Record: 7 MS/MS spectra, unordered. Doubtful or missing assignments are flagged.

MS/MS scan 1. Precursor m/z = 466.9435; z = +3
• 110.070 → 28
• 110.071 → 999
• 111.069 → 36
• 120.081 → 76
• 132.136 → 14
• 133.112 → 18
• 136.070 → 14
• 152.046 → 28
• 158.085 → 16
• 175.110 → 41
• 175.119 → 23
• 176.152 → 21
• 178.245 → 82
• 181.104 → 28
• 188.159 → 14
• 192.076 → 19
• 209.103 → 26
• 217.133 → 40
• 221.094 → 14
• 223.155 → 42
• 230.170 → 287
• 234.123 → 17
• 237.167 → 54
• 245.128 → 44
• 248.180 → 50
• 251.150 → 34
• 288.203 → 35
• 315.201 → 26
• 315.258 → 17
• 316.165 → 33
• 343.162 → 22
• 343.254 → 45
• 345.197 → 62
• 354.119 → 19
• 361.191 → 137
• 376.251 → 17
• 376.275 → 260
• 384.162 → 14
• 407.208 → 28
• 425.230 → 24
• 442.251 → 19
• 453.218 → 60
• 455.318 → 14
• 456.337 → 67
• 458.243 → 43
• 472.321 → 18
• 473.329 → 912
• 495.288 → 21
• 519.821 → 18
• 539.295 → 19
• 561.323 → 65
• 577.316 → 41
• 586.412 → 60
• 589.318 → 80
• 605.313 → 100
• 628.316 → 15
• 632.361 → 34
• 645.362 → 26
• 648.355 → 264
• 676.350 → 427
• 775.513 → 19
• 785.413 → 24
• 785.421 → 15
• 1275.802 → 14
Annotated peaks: 110.071 H immonium, 120.081 F immonium, 209.103 int. AH, 223.155 int. HL-CO, 230.170 intact tag, 237.167 y2++, 251.150 int. HL, 345.197 b1, 376.275 y1, 407.208 b5++, 455.318 y2-H2O, 458.243 b2, 473.329 y2, 577.316 a3, 586.412 y3, 605.313 b3, 648.355 a4, 676.350 b4
Proposed peptides:
1) (+229.16)-DP(+15.99)FAHLPK(+229.16) (45%)
2) other (55%)
Precursor neutral mass: 1397.809 Da

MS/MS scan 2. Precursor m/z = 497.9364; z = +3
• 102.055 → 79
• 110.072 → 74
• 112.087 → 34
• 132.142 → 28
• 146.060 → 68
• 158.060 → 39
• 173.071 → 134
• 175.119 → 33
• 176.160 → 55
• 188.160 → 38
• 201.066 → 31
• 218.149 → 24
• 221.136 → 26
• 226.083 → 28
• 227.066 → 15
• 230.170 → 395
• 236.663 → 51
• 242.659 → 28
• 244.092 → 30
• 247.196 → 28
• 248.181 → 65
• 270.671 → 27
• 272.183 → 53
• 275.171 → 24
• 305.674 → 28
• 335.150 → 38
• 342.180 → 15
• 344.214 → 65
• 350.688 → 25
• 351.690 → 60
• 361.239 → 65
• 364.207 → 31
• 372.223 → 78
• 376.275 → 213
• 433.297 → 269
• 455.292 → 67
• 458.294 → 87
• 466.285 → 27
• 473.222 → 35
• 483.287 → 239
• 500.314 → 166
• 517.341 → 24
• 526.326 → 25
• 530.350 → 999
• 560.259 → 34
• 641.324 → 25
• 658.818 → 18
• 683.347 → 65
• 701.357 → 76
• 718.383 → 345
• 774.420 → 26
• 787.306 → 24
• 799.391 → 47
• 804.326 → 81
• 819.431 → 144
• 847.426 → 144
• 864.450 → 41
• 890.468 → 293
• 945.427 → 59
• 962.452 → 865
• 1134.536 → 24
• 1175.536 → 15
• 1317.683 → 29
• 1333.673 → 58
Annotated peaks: 102.055 E immonium, 112.087 R-NH3 immonium, 230.170 intact tag, 344.214 b1, 350.688 b3-H2O++, 376.275 y1, 433.297 y2, 473.222 b5-NH3++, 483.287 b2-NH3, 500.314 b2, 530.350 y3, 701.357 b3-NH3, 718.383 b3, 774.420 y5, 819.431 a4, 847.426 b4, 945.427 b5-NH3, 962.452 b5
Proposed peptides:
1) (+229.16)-NRW(+31.99)EDPGK(+229.16) (90%)
Share of listed intensity explained: 66%
Bonds covered: 7 of 7
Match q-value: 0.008
Precursor neutral mass: 1490.787 Da

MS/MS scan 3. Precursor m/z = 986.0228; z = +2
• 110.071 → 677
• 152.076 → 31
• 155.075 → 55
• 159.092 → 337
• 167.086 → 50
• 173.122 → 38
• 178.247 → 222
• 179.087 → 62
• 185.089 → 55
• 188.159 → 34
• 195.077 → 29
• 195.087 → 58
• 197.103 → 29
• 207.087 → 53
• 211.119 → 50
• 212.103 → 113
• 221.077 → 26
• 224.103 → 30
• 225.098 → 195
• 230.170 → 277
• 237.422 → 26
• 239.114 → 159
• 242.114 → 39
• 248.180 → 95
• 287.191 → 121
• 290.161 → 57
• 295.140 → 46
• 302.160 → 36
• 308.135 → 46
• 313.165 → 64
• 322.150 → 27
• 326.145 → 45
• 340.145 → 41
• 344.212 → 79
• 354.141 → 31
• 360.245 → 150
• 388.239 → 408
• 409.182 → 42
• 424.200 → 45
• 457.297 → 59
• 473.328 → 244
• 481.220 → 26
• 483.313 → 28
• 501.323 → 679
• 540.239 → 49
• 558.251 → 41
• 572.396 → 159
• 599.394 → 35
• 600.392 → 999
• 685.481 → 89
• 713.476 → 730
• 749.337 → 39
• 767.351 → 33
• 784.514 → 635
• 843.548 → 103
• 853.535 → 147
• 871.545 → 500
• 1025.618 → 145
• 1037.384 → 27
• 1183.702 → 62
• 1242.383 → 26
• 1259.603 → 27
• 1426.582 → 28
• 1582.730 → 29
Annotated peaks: 110.071 H immonium, 159.092 W immonium, 197.103 int. HS-CO, 207.087 int. HS-H2O, 211.119 int. TH-CO, 221.077 y2, 224.103 int. SPG-H2O, 225.098 int. HS, 230.170 intact tag, 239.114 int. TH, 242.114 int. SPG, 287.191 b1, 308.135 int. THS-H2O, 326.145 int. THS, 360.245 a2, 388.239 b2, 473.328 a3, 483.313 b3-H2O, 501.323 b3, 540.239 y5-H2O, 558.251 y5, 572.396 a4, 600.392 b4, 685.481 a5, 713.476 b5, 784.514 b6, 843.548 a7, 853.535 b7-H2O, 871.545 b7, 1025.618 b9
Proposed peptides:
1) (+229.16)-GTIVLASPGWTTHSISD (99%)
Share of listed intensity explained: 81%
Bonds covered: 10 of 16
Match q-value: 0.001
Precursor neutral mass: 1970.031 Da

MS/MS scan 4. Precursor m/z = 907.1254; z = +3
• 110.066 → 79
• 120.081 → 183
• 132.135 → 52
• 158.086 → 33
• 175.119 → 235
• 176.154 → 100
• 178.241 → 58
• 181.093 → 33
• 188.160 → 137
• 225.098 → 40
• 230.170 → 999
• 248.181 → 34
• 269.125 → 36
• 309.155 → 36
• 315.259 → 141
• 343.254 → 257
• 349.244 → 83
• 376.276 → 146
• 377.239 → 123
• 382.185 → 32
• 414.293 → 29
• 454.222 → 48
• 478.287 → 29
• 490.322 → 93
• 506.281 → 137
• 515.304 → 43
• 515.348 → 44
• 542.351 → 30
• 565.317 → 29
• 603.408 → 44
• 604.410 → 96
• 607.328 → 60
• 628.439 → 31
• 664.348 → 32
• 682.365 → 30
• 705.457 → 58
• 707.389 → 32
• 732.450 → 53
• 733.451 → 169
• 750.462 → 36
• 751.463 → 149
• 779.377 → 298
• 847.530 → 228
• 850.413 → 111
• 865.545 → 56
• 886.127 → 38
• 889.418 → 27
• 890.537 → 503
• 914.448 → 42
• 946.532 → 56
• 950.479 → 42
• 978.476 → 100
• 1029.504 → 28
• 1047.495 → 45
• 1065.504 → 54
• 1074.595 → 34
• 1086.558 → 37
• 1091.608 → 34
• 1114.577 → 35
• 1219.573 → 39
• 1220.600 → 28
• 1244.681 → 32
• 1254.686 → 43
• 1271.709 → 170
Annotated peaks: 120.081 F immonium, 230.170 intact tag, 349.244 a1, 376.276 y1, 377.239 b1, 478.287 a2, 506.281 b2, 515.348 y2-NH3, 607.328 b3, 628.439 y3-NH3, 664.348 b4, 779.377 b5, 850.413 b6, 889.418 b7-H2O, 946.532 y6-NH3, 950.479 a8, 978.476 b8, 1047.495 b9-H2O, 1065.504 b9, 1074.595 y7-NH3, 1219.573 b11-H2O, 1271.709 y9-CH4SO
Proposed peptides:
1) (+229.16)-FETGDAGASATFPM(+15.99)QC(+57.02)SALRK(+229.16) (95%)
Share of listed intensity explained: 46%
Bonds covered: 9 of 20
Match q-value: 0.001
Precursor neutral mass: 2718.354 Da

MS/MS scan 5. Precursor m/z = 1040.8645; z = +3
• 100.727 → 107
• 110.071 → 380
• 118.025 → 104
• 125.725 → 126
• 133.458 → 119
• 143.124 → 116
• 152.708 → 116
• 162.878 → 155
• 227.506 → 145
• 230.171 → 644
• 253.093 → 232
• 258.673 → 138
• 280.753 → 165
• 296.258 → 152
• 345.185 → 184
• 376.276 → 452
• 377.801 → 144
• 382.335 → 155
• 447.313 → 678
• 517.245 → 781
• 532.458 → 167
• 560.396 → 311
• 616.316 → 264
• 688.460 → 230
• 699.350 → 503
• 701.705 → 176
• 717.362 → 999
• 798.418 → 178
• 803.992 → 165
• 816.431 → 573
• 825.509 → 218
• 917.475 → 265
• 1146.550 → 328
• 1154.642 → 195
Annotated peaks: 110.071 H immonium, 230.171 intact tag, 253.093 int. DH, 376.276 y1, 447.313 y2, 517.245 b3, 560.396 y3, 616.316 b4, 688.460 y4, 699.350 b5-H2O, 717.362 b5, 798.418 b6-H2O, 816.431 b6, 825.509 y5, 917.475 b7, 1146.550 b9, 1154.642 y8
Proposed peptides:
1) (+229.16)-DGDVTVTNDGATILSMM(+15.99)DVDHQIAK(+229.16) (45%)
2) (+229.16)-DGDVTVTNDGATILSM(+15.99)MDVDHQIAK(+229.16) (45%)
Precursor neutral mass: 3119.572 Da

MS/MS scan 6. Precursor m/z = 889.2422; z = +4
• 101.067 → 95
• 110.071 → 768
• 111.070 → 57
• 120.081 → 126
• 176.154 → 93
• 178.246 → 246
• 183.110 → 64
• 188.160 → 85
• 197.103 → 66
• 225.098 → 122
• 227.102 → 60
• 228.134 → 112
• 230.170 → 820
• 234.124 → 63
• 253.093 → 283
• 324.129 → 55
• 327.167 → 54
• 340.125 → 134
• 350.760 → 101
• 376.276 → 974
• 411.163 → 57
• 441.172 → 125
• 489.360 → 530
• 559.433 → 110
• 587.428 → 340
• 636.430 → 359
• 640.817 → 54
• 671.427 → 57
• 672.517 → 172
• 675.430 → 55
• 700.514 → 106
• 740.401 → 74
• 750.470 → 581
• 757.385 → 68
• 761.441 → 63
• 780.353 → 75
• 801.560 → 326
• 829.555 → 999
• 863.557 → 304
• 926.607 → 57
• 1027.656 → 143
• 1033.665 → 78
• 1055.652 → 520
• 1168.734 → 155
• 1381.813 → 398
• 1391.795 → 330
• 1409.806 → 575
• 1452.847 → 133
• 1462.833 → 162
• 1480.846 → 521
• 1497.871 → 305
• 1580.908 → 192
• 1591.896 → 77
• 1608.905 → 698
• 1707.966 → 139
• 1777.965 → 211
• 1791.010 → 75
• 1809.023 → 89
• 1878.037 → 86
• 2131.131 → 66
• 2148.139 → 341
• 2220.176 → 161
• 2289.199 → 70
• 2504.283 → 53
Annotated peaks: 110.071 H immonium, 120.081 F immonium, 197.103 int. SH-CO, 225.098 int. SH, 227.102 int. EP, 228.134 int. QV, 230.170 intact tag, 253.093 int. HD, 324.129 int. HDA, 340.125 int. SHD, 350.760 b2++, 376.276 y1, 411.163 int. SHDA, 441.172 int. TSHD, 489.360 y2, 559.433 a1, 587.428 b1, 636.430 y3, 672.517 a2, 700.514 b2, 740.401 b17+++, 750.470 y4, 801.560 a3, 829.555 b3, 863.557 y5, 926.607 b4, 1027.656 a5, 1033.665 y7, 1055.652 b5, 1168.734 b6, 1381.813 a9, 1391.795 b9-H2O, 1409.806 b9, 1452.847 a10, 1462.833 b10-H2O, 1480.846 b10, 1580.908 a11, 1608.905 b11, 1707.966 b12, 1791.010 b13-H2O, 1809.023 b13, 1878.037 b14-H2O, 2131.131 b16-NH3, 2148.139 b16, 2289.199 y20, 2504.283 b20-NH3
Proposed peptides:
1) (+229.16)-K(+229.16)IEPELD(-18.01)GSAQVTSHDASTNGLINFIK(+229.16) (55%)
2) (+229.16)-K(+229.16)IEPELDGS(-18.01)AQVTSHDASTNGLINFIK(+229.16) (30%)
Precursor neutral mass: 3552.940 Da

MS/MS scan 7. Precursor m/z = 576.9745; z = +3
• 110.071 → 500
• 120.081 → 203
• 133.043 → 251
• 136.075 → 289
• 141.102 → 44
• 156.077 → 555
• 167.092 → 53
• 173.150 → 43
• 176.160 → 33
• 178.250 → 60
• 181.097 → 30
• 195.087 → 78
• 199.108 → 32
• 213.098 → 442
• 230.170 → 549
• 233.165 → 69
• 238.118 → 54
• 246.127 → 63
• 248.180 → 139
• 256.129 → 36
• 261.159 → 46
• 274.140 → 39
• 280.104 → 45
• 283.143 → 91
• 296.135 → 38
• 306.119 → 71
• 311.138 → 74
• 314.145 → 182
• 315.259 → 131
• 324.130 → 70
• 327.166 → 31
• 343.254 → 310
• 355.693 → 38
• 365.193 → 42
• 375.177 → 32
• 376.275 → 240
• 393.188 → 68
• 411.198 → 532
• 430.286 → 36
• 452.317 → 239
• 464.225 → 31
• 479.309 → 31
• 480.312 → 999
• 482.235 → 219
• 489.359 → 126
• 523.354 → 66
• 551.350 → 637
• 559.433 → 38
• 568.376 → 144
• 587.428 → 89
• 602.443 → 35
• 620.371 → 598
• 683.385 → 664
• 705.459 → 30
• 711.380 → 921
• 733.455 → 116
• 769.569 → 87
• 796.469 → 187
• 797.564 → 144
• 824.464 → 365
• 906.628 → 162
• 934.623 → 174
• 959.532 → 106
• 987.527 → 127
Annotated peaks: 110.071 H immonium, 120.081 F immonium, 133.043 C(cam) immonium, 136.075 Y immonium, 156.077 y1, 181.097 int. PT-H2O, 195.087 y2-H2O, 199.108 int. PT, 213.098 y2, 230.170 intact tag, 233.165 int. FI-CO, 238.118 int. PTG-H2O, 256.129 int. PTG, 261.159 int. FI, 283.143 int. YF-CO, 296.135 y3-H2O, 311.138 int. YF, 314.145 y3, 315.259 a1, 327.166 int. APTG, 343.254 b1, 393.188 y4-H2O, 411.198 y4, 452.317 a2, 464.225 y5-H2O, 480.312 b2, 482.235 y5, 523.354 a3, 551.350 b3, 683.385 a4, 711.380 b4, 796.469 a5, 824.464 b5, 959.532 a6, 987.527 b6
Proposed peptides:
1) (+229.16)-IHAC(+57.02)LYFIAPTGH (99%)
Share of listed intensity explained: 76%
Bonds covered: 11 of 12
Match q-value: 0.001
Precursor neutral mass: 1727.902 Da

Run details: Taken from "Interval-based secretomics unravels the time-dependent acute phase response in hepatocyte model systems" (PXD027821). The origin of the sample is Homo sapiens. Proteins were proteolysed with trypsin. Acquired on Q Exactive.